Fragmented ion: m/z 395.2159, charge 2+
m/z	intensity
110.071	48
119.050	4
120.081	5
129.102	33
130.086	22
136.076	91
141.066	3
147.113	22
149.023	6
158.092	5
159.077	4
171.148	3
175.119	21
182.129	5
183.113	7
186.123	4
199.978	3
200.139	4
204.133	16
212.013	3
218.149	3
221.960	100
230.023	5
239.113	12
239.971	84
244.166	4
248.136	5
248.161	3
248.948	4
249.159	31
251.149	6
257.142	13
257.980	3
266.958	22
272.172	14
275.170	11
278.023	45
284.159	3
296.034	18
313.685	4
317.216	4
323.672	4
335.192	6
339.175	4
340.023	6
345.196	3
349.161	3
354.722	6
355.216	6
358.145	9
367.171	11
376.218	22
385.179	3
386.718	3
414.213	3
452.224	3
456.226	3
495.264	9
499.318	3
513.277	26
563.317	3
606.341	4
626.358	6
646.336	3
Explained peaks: {"y1 +K": 147.113, "y2 +A": 218.149, "y3 +G": 275.170, "y4 +T": 376.218, "y5 +H": 513.277, "y5^2": 257.142, "y6 +L": 626.358, "y6^2": 313.685, "b3 +YLH": 414.213, "y1-H2O": 129.102, "y1-NH3": 130.086, "y2-H2O": 200.139, "y5-H2O": 495.264, "y5-H2O^2": 248.136, "a2": 249.159, "internal HTGA": 367.171, "imm H": 110.071, "imm Y": 136.076}
First choice: YLHTGAK (0.99)
Chemical formula: C36H56N10O10
Calculated mass: 788.4181 Da
Intensity explained: 43%
Backbone bonds with an ion: 6 of 6
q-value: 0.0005
Measured neutral mass: 788.417 Da
Cleavage: one end was not made by the enzyme

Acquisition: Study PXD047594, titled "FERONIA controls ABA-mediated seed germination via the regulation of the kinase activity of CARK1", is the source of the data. Taxon: Arabidopsis thaliana. Sample conditions: material: immunoprecipitated protein; extract: immunoprecipitation, tryptic digest. The sample was digested using trypsin. Recorded with HCD fragmentation (instrument: Q Exactive HF).